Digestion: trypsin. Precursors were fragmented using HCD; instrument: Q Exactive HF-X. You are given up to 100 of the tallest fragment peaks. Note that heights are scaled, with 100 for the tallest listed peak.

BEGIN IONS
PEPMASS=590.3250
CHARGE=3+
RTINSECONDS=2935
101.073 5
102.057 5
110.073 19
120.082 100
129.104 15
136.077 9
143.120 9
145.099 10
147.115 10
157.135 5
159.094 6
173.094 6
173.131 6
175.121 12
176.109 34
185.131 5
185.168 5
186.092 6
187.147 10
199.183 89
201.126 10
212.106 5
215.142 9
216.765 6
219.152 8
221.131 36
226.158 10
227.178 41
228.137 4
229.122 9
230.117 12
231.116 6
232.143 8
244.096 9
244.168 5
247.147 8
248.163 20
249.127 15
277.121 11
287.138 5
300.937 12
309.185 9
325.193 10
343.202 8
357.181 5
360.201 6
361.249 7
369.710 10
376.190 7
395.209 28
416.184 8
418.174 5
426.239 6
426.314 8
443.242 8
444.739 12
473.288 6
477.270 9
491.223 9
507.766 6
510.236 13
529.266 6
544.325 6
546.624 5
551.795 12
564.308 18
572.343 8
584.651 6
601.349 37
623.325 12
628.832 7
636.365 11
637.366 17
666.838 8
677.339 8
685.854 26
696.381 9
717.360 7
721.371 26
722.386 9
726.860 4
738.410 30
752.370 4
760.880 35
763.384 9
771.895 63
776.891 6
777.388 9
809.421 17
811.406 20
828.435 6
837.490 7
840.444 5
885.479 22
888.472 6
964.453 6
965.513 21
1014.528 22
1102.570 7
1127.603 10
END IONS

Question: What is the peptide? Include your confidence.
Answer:
1) LLTANELEFHGALQGR 99%

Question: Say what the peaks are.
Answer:
  101.073 Imm-Q
  102.057 Imm-E
  110.073 Imm-H
  120.082 Imm-F
  145.099 internal TA-CO
  157.135 internal AL-CO
  173.094 internal TA
  175.121 y1
  185.131 internal AL
  186.092 internal AN
  187.147 internal LT-CO
  199.183 a2
  215.142 internal LT
  227.178 b2
  232.143 y2
  244.096 internal NE
  249.127 internal EF-CO
  277.121 internal EF
  287.138 internal TAN
  357.181 internal NEL
  360.201 y3
  369.710 y7 2+
  416.184 internal TANE
  443.242 y8 2+
  473.288 y4
  507.766 y9 2+
  544.325 y5
  564.308 y10 2+
  584.651 p-NH3 3+
  601.349 y6
  628.832 y11 2+
  677.339 y12-NH3 2+
  685.854 y12 2+
  696.381 b13-H2O 2+
  721.371 y13 2+
  738.410 y7
  763.384 y14-NH3 2+
  771.895 y14 2+
  828.435 y15 2+
  885.479 y8
  1014.528 y9
  1127.603 y10

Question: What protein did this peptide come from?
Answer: Helix-turn-helix transcriptional regulator (KII88_08650, A0AB35G0Y9, Leuconostoc gelidum), residues 186 to 201; it is shared, with other genes numbering 1.

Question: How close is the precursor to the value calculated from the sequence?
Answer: The error is +14.9 ppm relative to the theoretical m/z of 590.3162.